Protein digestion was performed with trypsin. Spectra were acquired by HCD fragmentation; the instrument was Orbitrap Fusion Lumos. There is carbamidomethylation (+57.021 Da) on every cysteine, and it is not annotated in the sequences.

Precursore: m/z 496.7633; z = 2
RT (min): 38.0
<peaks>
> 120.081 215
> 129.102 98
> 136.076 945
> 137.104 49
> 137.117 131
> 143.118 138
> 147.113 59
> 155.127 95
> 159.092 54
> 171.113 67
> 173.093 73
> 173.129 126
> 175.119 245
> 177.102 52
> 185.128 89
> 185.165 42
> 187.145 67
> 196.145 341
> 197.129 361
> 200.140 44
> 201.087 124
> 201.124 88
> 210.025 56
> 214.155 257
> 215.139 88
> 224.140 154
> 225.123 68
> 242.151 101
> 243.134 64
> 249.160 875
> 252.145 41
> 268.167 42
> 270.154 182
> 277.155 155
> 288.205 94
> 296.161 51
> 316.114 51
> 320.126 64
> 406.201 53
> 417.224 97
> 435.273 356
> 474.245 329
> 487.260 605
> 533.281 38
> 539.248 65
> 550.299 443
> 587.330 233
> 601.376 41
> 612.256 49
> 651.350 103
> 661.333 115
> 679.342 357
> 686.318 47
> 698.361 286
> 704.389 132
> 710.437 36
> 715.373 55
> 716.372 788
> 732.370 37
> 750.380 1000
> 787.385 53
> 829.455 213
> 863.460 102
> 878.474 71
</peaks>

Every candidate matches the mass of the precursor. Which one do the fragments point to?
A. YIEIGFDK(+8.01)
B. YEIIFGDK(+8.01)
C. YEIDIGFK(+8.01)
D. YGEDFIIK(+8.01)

YIEIGFDK(+8.01), listed as A. The b and y ion matches total 9 for A, 6 for B, 4 for C and 2 for D.

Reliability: high, 99%
Annotation:
y1+	155.127
y2+	270.154
y3+	417.224
y4+	474.245
y5+	587.330
y6+	716.372
y7+	829.455
b2+	277.155
b3+	406.201
y1-H2O+	137.117
y2-H2O+	252.145
y6-H2O+	698.361
a2+	249.160
int(GFD)	320.126
immonium F	120.081
immonium Y	136.076